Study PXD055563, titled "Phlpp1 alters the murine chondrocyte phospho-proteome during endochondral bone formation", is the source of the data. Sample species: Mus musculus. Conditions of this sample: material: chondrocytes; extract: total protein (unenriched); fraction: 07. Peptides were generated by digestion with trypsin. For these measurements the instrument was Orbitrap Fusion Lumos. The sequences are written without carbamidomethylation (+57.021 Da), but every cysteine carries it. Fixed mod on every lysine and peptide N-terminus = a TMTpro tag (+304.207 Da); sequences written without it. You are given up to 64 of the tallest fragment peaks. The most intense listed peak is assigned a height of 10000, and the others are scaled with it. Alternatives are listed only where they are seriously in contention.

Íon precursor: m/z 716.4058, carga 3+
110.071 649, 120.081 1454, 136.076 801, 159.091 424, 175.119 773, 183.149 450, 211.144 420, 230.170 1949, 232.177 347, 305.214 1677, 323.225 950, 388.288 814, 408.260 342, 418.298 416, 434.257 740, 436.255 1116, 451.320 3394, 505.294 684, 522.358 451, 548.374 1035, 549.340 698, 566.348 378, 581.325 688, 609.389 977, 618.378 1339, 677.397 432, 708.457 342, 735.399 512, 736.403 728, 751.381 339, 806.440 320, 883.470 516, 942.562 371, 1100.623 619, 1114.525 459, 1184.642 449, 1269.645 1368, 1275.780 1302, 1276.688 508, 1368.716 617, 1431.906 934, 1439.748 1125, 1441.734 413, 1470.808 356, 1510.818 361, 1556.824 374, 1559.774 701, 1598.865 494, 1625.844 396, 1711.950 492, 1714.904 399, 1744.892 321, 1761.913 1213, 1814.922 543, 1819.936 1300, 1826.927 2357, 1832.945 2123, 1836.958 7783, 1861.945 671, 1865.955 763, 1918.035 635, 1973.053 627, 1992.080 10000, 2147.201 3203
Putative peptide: MIQEQLAEVAVSAK and a sodium ion in place of a proton (+21.982 Da), position not fixed by the fragments - probable, 90%
Taxon: Mus musculus
Precursor neutral mass: 2146.196 Da
Ion assignments:
451.320,y1
522.358,y2
609.389,y3
708.457,y4
1100.623,y8
1470.808,y11
1598.865,y12
1711.950,y13
436.255,b1
549.340,b2
677.397,b3
806.440,b4
1269.645,b8
1368.716,b9
1439.748,b10
1625.844,b12
408.260,a1
2147.201,prec
305.214,whole tag